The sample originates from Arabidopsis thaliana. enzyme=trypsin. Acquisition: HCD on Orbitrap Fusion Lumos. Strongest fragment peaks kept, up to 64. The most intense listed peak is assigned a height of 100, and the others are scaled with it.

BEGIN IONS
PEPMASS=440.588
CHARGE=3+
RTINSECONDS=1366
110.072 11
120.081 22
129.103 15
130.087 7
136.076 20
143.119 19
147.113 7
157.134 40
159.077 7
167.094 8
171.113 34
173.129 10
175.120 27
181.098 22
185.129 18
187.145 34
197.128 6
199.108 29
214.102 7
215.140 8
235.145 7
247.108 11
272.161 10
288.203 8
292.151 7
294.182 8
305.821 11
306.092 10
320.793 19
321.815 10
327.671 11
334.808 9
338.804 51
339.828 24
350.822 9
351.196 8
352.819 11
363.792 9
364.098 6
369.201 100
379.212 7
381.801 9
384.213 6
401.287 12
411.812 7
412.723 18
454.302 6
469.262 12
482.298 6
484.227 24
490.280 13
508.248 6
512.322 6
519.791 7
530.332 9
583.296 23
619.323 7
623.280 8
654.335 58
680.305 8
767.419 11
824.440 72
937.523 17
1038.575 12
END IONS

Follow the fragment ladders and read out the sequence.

Precursor at m/z 440.588 and 3+, hence neutral mass 1318.742 Da.

y ladder (C-terminus first), start = water + proton (19.018):
y1 175.120: +156.102 = R
y2 369.201: +194.081 = H(+57.02)
y3 484.227: +115.026 = D
y4 583.296: +99.069 = V
y5 654.335: +71.039 = A
y6 767.419: +113.084 = L/I
y7 824.440: +57.021 = G
y8 937.523: +113.083 = L/I
y9 1038.575: +101.052 = T
Beyond the last y ion, up to the whole peptide (MH+): 281.17 = a gap (residues unknown)

These singly charged ions give only part of the sequence: [gap 281.17]TLGLAVDH(+57.02)R. L = Leu or Ile.

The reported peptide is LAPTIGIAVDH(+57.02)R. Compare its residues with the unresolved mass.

The gap of 281.17 is LAP, calculated 281.174.
Its calculated mass is 1318.736 Da, and the precursor gives 1318.742.

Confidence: very likely, 90%
Matched peaks: 110.072 = immonium H | 143.119 = IG-CO internal | 157.134 = a2 | 171.113 = IG internal | 175.120 = y1 | 181.098 = PT-H2O internal | 185.129 = b2 | 187.145 = TI-CO internal | 197.128 = TI-H2O internal | 199.108 = PT internal | 215.140 = TI internal | 272.161 = TIG internal | 292.151 = y4^2+ | 327.671 = y5^2+ | 369.201 = y2 | 379.212 = y10^3+ | 384.213 = y6^2+ | 412.723 = y7^2+ | 469.262 = y8^2+ | 482.298 = PTIGI internal | 484.227 = y3 | 519.791 = y9^2+ | 583.296 = y4 | 654.335 = y5 | 767.419 = y6 | 824.440 = y7 | 937.523 = y8 | 1038.575 = y9